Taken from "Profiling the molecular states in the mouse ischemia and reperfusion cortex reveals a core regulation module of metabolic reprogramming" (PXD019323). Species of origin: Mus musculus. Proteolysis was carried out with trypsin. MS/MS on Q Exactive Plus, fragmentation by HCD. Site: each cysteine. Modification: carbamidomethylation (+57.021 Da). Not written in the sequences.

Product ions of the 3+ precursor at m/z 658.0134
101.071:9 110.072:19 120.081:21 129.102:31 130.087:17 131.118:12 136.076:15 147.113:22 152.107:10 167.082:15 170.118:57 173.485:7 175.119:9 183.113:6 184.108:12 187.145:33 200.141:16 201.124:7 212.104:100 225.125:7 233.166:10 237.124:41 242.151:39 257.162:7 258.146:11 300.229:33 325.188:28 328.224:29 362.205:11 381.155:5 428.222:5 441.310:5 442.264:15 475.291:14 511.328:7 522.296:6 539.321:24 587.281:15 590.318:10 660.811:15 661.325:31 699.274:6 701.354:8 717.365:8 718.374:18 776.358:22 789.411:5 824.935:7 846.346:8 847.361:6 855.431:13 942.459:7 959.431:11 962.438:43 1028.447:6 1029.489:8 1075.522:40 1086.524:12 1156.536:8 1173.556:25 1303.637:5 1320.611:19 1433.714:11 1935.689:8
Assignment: PNIK(+86.04)IFSGSSHQDLSQK
Conf.: 0.45
Close rivals: PNIK(+86.04)LFSGSSHQDLSQK (0.45)
These differ only by I and L, which have the same mass.
Neutral mass: 1971.018 Da
Fragment assignments, taking the likeliest candidate: 212.104 b2+, 300.229 internal IK(+86.04)-CO, 129.102 y1-H2O+, 328.224 internal IK(+86.04), 325.188 b3+, 1173.556 y11+, 539.321 b4+, 147.113 y1+, 120.081 imm. F, 110.072 imm. H, 1320.611 y12+, 718.374 y6+, 130.087 y1-NH3+, 587.281 y11++, 442.264 internal NIK(+86.04), 660.811 y12++, 475.291 y4+, 855.431 y7+, 184.108 a2+, 1086.524 y10+, 258.146 y2-NH3+, 1433.714 y13+, 362.205 y3+, 590.318 y5+, 101.071 imm. Q, 717.365 y13++, 701.354 y6-NH3+, 1156.536 y11-NH3+, 1029.489 y9+, 511.328 a4+, 257.162 y2-H2O+, 942.459 y8+, 201.124 internal LS, 522.296 b4-NH3+, 183.113 internal LS-H2O, 441.310 internal IK(+86.04)I, 428.222 y7++, 381.155 internal HQD